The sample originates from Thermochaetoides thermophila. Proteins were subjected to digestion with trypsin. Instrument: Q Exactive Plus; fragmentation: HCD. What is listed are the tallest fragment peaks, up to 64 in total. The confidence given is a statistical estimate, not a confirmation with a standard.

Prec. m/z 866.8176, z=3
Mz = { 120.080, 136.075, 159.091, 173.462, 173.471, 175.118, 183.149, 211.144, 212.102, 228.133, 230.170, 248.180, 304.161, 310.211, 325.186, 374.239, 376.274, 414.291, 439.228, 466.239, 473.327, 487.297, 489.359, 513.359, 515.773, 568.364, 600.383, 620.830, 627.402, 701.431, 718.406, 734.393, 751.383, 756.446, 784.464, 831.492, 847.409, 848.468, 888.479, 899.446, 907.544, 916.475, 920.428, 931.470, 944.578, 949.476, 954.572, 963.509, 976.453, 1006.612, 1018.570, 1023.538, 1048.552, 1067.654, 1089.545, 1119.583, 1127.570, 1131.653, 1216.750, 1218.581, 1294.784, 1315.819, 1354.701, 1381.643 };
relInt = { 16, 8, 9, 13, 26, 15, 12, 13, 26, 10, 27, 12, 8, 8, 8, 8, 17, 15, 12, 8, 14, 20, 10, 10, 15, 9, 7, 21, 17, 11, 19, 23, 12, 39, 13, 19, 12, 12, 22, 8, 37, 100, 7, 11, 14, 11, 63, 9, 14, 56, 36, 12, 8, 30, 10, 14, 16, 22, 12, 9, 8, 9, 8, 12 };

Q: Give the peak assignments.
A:
- y1 +R, 175.118
- y5, 487.297
- y6 +I, 600.383
- y7 +T, 701.431
- y8 +M[+15.9949], 848.468
- y10 +GL, 1018.570
- y11 +L, 1131.653
- b2 +[+229.1629]-AI, 414.291
- b3 +V, 513.359
- b4 +N, 627.402
- b5 +E, 756.446
- b6 +C[+57.0215], 916.475
- b8 +PN, 1127.570
- b10 +LN, 1354.701
- y8-64, 784.464
- y10-64, 954.572
- y11-64, 1067.654
- y13-64, 1294.784
- b6-17, 899.446
- a6, 888.479
- PNL internal, 325.186
- PNLN internal, 439.228
- tag ion, 230.170

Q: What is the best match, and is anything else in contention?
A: [+229.1629]-AIVNEC[+57.0215]PNLNLLGLM[+15.9949]TIGAIAR 99%

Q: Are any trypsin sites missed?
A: No.

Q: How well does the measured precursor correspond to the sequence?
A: With a calculated m/z of 866.8151, the error comes to +2.8 ppm.